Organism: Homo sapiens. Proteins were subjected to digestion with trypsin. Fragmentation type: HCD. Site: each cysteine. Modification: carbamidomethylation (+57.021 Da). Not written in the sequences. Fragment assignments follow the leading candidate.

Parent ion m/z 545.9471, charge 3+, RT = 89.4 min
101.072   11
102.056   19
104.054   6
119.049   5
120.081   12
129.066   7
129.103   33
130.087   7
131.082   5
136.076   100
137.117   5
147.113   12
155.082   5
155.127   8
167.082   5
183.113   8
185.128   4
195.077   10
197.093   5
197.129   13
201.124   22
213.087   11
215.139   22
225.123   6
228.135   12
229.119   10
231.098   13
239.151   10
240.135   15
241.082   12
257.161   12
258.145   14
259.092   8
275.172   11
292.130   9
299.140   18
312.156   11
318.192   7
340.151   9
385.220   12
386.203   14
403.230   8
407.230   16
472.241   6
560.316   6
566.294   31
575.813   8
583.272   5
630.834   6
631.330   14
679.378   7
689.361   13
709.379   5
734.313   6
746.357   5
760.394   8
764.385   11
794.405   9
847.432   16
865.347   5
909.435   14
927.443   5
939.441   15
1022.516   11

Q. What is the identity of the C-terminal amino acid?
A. Lysine, K.

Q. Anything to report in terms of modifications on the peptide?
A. The answer is no.

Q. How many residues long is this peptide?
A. Residues: 13.

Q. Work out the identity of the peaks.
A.
136.076,immonium Y
129.103,y(1)-H2O
566.294,y(4)
201.124,EV-CO internal
102.056,a(1)
939.441,b(8)-H2O
386.203,y(3)-NH3
258.145,y(2)-NH3
909.435,y(7)
631.330,y(10)-NH3^2
231.098,a(2)
257.161,y(2)-H2O
385.220,y(3)-H2O
241.082,b(2)-H2O
228.135,VQ internal
147.113,y(1)
101.072,immonium Q
275.172,y(2)
1022.516,y(8)
229.119,EV internal
292.130,YQ internal
794.405,y(6)
340.151,b(3)-H2O
403.230,y(3)
575.813,y(9)^2
259.092,b(2)
130.087,y(1)-NH3
679.378,y(5)
630.834,y(10)-H2O^2
472.241,KLDD internal
709.379,b(6)-H2O

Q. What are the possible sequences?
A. EEVQKLDDLYQQK (confident)

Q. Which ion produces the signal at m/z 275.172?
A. m/z: 275.172 | Ion: y(2) | Description: the last 2 residues (QK), charge 1+

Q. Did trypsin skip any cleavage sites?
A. missed=1; after K5.

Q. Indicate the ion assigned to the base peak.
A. Assignment for m/z 136.076: immonium Y, i.e. the immonium ion of tyrosine.